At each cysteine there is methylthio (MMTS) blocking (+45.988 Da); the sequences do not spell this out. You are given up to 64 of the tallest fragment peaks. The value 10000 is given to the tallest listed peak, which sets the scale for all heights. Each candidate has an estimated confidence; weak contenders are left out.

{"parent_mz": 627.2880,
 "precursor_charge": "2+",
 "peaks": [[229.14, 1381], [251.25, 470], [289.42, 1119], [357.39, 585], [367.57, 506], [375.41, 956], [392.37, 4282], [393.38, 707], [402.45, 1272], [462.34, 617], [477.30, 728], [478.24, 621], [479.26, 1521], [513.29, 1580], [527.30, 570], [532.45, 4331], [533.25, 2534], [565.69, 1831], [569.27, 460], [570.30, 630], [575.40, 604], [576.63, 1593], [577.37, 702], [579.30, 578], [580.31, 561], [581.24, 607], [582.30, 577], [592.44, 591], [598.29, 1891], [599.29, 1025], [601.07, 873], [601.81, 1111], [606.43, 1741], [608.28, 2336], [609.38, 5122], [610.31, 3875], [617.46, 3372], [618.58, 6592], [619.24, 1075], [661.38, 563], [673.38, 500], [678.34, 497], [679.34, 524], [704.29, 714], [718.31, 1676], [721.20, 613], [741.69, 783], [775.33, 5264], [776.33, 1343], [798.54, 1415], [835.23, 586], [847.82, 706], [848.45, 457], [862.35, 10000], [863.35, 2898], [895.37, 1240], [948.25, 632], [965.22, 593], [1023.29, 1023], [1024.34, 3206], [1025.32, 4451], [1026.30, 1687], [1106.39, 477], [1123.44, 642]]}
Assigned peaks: 229.14 (b2), 392.37 (b3), 393.38 (b3 isotope), 402.45 (y3), 479.26 (b4), 513.29 (y9 2+), 570.30 (y10 2+), 618.58 (prec-H2O 2+), 661.38 (y5), 704.29 (b7-NH3), 718.31 (y6), 721.20 (b7), 775.33 (y7), 776.33 (y7 isotope), 835.23 (b8-NH3), 862.35 (y8), 863.35 (y8 isotope), 948.25 (b9-NH3), 965.22 (b9), 1025.32 (y9), 1026.30 (y9 isotope)
Rank 1: NNYSGGQMLNR
Probability correct: 99%
Modified residues: none
Molecular formula: C50H80N18O18S
Share of listed intensity explained: 47%
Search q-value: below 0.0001
Organism: Bemisia tabaci
Observed mass: 1252.561 Da
Stretches of unproven order: N10-R11

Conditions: The sample is from Bemisia tabaci. Conditions of this sample: material: whole adult insects; medium: cotton seedlings. Peptides were produced with trypsin as the protease. These spectra were measured on LTQ Orbitrap Velos. Fragment tolerance: 0.5 m/z.